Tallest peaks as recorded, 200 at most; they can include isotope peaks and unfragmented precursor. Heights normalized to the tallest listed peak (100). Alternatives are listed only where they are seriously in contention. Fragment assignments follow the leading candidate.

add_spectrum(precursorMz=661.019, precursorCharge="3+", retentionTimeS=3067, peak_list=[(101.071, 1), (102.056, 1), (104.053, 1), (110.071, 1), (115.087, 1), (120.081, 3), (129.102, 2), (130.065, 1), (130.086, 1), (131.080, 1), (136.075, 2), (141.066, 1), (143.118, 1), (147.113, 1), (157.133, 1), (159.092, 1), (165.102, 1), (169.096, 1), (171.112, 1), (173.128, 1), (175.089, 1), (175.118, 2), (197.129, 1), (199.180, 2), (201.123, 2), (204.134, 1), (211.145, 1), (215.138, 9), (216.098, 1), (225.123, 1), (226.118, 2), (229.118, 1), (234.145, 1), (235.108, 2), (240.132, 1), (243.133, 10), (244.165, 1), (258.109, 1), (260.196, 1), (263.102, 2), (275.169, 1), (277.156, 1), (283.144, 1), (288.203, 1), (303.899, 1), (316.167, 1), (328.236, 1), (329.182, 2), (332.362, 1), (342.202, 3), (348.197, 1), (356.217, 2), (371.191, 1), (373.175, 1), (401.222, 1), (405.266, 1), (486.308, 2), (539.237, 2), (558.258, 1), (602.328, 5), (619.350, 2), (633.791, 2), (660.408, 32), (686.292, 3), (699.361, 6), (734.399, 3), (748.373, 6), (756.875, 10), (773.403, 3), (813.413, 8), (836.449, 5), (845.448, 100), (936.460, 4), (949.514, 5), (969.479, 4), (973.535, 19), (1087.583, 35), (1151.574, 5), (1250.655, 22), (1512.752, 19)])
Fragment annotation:
175.118,y1 +R
288.203,y2 +I
619.350,y4 +W[Dioxidation]L
845.448,y6 +PE
973.535,y7 +K
1087.583,y8 +N
1250.655,y9 +Y
699.361,y10++ +F
1512.752,y11 +D
756.875,y11++
813.413,y12++ +I
243.133,b2 +LE
356.217,b3 +L
602.328,y4-NH3
748.373,y11-NH3++
225.123,b2-H2O
215.138,a2
201.123,int. ID-CO
229.118,int. ID
235.108,int. DF-CO
263.102,int. DF
342.202,int. LID
102.056,Imm-E
120.081,Imm-F
136.075,Imm-Y
159.092,Imm-W
ID: LELIDFYNKPEW[Dioxidation]LIR 90%
PTMs: dioxidation on W12
Share of listed intensity explained: 73%
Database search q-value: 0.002
Observed mass: 1980.035 Da

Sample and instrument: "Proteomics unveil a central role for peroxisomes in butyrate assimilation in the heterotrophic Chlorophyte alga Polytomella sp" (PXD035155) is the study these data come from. The sample originates from Polytomella sp. SAG 198.80. The sample: strain: SAG 198.80; material: cells; medium: HAP medium with acetate (1 gC/L); time: exponential growth phase. Protease: trypsin. Which instrument? Q Exactive HF.